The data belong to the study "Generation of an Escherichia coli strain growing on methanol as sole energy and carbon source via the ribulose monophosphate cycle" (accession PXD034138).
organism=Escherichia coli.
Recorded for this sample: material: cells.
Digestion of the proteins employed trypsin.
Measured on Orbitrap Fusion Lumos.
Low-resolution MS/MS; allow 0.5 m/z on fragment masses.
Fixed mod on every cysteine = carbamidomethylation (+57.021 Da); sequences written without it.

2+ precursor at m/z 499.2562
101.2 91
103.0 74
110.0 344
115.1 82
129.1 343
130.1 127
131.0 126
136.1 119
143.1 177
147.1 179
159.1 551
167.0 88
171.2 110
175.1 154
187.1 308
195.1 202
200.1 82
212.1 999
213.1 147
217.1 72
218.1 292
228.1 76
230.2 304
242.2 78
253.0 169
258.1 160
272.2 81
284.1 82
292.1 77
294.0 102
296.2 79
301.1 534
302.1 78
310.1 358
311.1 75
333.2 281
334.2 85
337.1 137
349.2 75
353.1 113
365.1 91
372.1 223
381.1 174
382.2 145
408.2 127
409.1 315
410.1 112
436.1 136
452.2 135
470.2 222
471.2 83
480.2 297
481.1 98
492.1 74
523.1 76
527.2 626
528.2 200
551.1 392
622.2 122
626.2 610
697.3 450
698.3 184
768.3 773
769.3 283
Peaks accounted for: 147.1 = y1, 218.1 = y2, 333.2 = y3, 470.2 = y4, 527.2 = y5, 626.2 = y6, 697.3 = y7, 349.2 = y7++, 768.3 = y8, 131.0 = b1, 230.2 = b2, 301.1 = b3, 372.1 = b4, 129.1 = y1-H2O, 200.1 = y2-H2O, 452.2 = y4-H2O, 212.1 = b2-H2O, 103.0 = a1, 110.0 = Imm-H, 698.3 = y7 M+1, 769.3 = y8 M+1
Proposed sequence: (carb)-SVAAVGHDAK
ID confidence: probable, 90%
Elemental formula: C41H68N14O15
Bonds covered: 9 of 9
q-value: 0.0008
Protein match: Cell shape-determining protein MreB (mreB, P0A9X4)
Location: 51-60
Species: Escherichia coli
Order not shown by the fragments: none